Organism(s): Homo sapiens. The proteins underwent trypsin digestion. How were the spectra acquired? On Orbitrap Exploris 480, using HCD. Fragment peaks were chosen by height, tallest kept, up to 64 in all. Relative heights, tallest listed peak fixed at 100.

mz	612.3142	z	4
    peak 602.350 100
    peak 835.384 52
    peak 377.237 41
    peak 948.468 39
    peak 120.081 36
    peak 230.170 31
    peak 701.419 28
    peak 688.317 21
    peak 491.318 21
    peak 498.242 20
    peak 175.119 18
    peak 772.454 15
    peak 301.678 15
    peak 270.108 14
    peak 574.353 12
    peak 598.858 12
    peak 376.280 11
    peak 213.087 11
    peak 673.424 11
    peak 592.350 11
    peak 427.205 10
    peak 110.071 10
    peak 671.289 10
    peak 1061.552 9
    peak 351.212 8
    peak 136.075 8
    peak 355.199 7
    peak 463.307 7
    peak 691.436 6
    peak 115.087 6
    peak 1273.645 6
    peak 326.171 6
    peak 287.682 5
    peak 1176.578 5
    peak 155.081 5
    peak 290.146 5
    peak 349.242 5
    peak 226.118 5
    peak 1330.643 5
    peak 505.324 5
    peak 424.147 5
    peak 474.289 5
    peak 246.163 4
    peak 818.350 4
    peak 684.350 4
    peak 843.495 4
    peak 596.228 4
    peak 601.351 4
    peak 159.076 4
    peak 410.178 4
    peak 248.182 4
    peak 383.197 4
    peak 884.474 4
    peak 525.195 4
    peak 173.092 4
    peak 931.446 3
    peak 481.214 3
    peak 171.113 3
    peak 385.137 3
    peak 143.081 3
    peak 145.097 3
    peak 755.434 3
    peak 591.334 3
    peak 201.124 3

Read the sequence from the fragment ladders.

The neutral mass is 2445.228 Da for the 4+ precursor at m/z 612.3142.

y ions in order from the C-terminus, measured from water plus a proton (19.018):
y1 175.119: +156.101 = R
y2 290.146: +115.027 = D
y3 427.205: +137.059 = H
y4 498.242: +71.037 = A
y5 688.317: +190.075 = W(+3.99)
y6 835.384: +147.067 = F
y7 948.468: +113.084 = L/I
y8 1061.552: +113.084 = L/I
y9 1176.578: +115.026 = D
y11 1330.643: +154.065 = tentatively G + P, order unknown
How far from the last y ion to MH+? 1115.59 = a gap, left open

b ions in order from the N-terminus, measured from a proton (1.007):
b1 377.237: +376.230 = F with the terminal +229.16
b2 474.289: +97.052 = P
b3 602.350: +128.061 = Q
b4 701.419: +99.069 = V
b5 772.454: +71.035 = A
b6 843.495: +71.041 = A

Between the cleavages of b 843.495 and y 1330.643, by the precursor mass: 273.10 = tentatively C(+57.02) + L/I, or S + W, order unknown

Putting the steps together: (+229.16)-FPQVAA<273.10><154.065>DLLFW(+3.99)AHDR. This is not a full sequence. L is written for L/I.

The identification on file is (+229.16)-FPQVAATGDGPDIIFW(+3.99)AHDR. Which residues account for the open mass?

- TGD: calculated 273.096, observed 273.10
- GP: calculated 154.074, observed 154.065
The whole peptide comes to 2445.228 Da, against 2445.228 measured.

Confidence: strong, 90%
Explained peaks:
175.12 → y1
290.15 → y2
427.21 → y3
498.24 → y4
688.32 → y5
835.38 → y6
948.47 → y7
1061.55 → y8
1176.58 → y9
1330.64 → y11
377.24 → b1
474.29 → b2
602.35 → b3
701.42 → b4
772.45 → b5
843.50 → b6
410.18 → y3-NH3
481.21 → y4-NH3
671.29 → y5-NH3
818.35 → y6-NH3
931.45 → y7-NH3
755.43 → b5-NH3
349.24 → a1
574.35 → a3
673.42 → a4
115.09 → internal-AA-CO
143.08 → internal-AA
145.10 → internal-AT-CO
155.08 → internal-GP
159.08 → internal-TG
171.11 → internal-VA
173.09 → internal-AT
213.09 → internal-PD
226.12 → internal-PQ
270.11 → internal-DGP
326.17 → internal-PDI
385.14 → internal-DGPD
110.07 → imm. H
120.08 → imm. F
230.17 → whole tag